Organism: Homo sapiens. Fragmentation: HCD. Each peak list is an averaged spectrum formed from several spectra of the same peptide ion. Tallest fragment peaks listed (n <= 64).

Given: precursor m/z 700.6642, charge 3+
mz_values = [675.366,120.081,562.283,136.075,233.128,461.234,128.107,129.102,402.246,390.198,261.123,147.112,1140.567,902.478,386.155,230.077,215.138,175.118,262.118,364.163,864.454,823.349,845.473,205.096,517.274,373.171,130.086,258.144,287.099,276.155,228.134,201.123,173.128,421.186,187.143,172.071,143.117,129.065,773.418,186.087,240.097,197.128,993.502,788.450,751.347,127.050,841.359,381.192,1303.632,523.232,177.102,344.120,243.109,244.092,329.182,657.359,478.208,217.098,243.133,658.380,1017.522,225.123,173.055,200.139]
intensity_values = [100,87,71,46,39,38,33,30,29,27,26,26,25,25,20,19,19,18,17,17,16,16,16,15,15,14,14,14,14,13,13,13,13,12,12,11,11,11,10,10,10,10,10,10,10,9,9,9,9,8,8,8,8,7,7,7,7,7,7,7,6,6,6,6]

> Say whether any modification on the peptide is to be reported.
Negative.

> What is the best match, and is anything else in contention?
FGGFGGFGGGAGGGDGGILTANEK
Assignment confidence: secure

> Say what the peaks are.
y1 at 147.11; y2 at 276.16; y3 at 390.20; y4 at 461.23; y5 at 562.28; y6 at 675.37; y7 at 788.45; y8 at 845.47; y10 at 1017.52; b2 at 205.10; b3 at 262.12; b6 at 523.23; b10 at 841.36; y1-H2O at 129.10; y1-NH3 at 130.09; y2-H2O at 258.14; y3-NH3 at 373.17; y6-H2O at 657.36; y6-H2O++ at 329.18; b10-H2O at 823.35; a2 at 177.10; int. GA at 129.07; int. GGG at 172.07; int. GD at 173.06; int. AN at 186.09; int. LT-CO at 187.14; int. LT-H2O at 197.13; int. LT at 215.14; int. GGI at 228.13; int. GGD at 230.08; int. GGGA at 243.11; int. NE at 244.09; int. GGGD at 287.10; imm. F at 120.08

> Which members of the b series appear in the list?
b2, b3, b6 and b10.